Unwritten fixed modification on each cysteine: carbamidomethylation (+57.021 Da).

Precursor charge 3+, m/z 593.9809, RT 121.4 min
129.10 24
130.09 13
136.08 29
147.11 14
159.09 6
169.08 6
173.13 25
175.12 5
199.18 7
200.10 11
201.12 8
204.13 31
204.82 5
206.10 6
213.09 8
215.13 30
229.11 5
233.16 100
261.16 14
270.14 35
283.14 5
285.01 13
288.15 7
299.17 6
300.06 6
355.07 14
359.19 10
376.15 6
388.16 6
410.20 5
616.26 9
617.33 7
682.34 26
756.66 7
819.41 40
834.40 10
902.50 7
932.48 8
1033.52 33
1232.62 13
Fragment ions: 147.11: y1 +K, 204.13: y2 +G, 682.34: y6, 819.41: y7 +H, 410.20: y7 2+, 932.48: y8 +I, 1033.52: y9 +T, 1232.62: y11 +AQ, 261.16: b2 +FI, 129.10: y1-H2O, 130.09: y1-NH3, 233.16: a2, 173.13: IS-CO internal, 200.10: AQ internal, 201.12: IS internal, 270.14: ISS-H2O internal, 288.15: ISS internal, 136.08: imm Y
Interpretation: FISSIAQTIHSYLDGK, almost certain
Modified residues: none
Matched intensity: 70%
Cleavages seen: 8 of 15
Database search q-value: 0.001
From protein: Exocyst complex component 5 (MEDL_61984, A0A8S3V1N5)
Residues: 575-590
Precursor neutral mass: 1778.921 Da

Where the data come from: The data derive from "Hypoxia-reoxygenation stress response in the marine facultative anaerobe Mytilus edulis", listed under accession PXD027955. Origin (species): Mytilus edulis. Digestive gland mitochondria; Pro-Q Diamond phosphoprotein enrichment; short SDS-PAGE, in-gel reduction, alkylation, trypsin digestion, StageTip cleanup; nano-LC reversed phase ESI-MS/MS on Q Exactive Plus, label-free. Sample details: material: digestive gland mitochondria; extract: phosphoprotein enrichment; treatment: normoxic control. Enzyme used for proteolysis: trypsin.